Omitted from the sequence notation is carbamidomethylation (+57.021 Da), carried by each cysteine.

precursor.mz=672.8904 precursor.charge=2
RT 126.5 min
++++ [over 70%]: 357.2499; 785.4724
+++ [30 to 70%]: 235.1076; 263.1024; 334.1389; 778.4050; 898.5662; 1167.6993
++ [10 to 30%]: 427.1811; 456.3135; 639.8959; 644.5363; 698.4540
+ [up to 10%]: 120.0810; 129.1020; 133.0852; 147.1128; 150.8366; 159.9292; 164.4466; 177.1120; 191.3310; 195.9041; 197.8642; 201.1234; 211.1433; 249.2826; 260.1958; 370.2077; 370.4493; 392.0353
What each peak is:
m/z 147.1128: y1 +K
m/z 260.1958: y2 +L
m/z 357.2499: y3 +P
m/z 456.3135: y4 +V
m/z 698.4540: y6 +LQ[Deamidated]
m/z 785.4724: y7 +S
m/z 898.5662: y8 +L
m/z 263.1024: b2 +DF
m/z 334.1389: b3 +A
m/z 129.1020: y1-H2O
m/z 235.1076: a2
m/z 201.1234: internal-LS
m/z 211.1433: internal-PL
m/z 120.0810: imm F
Candidates:
1. DFALLSLQ[Deamidated]VPLK (prob. 95%)
Modified residues: deamidation on Q8
Chemical formula: C64H105N13O18
Calculated mass: 1343.7701 Da
Precursor mass error: -2.8 ppm
Explained intensity: 72%
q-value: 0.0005
Neutral mass: 1343.766 Da
Residues the ladder does not order: D1-F2, L7-Q8

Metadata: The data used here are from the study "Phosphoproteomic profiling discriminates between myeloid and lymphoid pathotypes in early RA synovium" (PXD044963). The specimen is from Homo sapiens. Conditions of this sample: material: synovial tissue biopsy; clinical group: rheumatoid arthritis, myeloid pathotype; treatment: none (treatment-naive); extract: total proteome. Protease: trypsin. What were the spectra measured on? Q Exactive.